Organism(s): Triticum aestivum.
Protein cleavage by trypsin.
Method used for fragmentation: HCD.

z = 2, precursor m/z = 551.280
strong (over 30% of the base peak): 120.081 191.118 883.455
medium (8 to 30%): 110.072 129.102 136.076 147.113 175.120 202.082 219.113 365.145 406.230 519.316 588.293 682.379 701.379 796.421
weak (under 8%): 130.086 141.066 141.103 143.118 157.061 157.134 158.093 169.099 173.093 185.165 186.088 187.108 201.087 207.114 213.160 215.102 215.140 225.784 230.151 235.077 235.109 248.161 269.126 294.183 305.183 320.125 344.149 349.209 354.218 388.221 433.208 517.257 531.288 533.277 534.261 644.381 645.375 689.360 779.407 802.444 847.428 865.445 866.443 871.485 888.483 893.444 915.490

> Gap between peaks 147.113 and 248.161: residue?
The gap equals 101.048 and corresponds to threonine (T), which has a residue mass of 101.048.

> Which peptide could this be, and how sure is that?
{"AFSNYLGTTK": "99%"}

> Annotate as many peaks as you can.
120.081	Imm-F
191.118	a2
883.455	y8
406.230	y4
219.113	b2
129.102	y1-18
519.316	y5
136.076	Imm-Y
147.113	y1
682.379	y6
202.082	internal SN
365.145	internal SNY
796.421	y7
130.086	y1-17
248.161	y2
349.209	y3
388.221	y4-18
866.443	y8-18 13C
865.445	y8-18
207.114	internal FS-28
235.109	internal FS
230.151	y2-18